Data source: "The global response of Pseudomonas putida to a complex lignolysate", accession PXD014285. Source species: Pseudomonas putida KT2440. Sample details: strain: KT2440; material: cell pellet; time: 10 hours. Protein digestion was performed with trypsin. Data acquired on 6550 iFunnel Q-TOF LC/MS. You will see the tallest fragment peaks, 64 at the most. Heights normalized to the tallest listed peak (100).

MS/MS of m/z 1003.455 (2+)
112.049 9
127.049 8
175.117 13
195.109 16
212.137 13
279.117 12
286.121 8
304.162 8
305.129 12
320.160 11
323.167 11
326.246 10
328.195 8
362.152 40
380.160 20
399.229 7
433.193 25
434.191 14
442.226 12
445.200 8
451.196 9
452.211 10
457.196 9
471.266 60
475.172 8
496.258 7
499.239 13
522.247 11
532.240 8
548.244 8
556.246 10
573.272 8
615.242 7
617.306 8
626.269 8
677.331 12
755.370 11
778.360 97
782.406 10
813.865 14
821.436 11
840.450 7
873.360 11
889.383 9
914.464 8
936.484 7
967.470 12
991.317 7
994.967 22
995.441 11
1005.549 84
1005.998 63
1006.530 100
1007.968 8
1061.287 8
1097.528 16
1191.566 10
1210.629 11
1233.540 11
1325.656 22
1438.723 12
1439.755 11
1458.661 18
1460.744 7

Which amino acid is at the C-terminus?
Arginine (R)

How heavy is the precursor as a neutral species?
2004.895 Da, found by subtracting 1.00728 from the m/z and multiplying the difference by 2.

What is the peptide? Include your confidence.
FMTAPPQTYYEMLEER (highly likely, 90%)

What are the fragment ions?
y1 (175.117), b2 (279.117), y2 (304.162), b3-H2O (362.152), b3 (380.160), b4-H2O (433.193), b4 (451.196), b5 (548.244), y5 (677.331), y12++ (778.360), y13++ (813.865), y9 (1233.540), y11 (1458.661)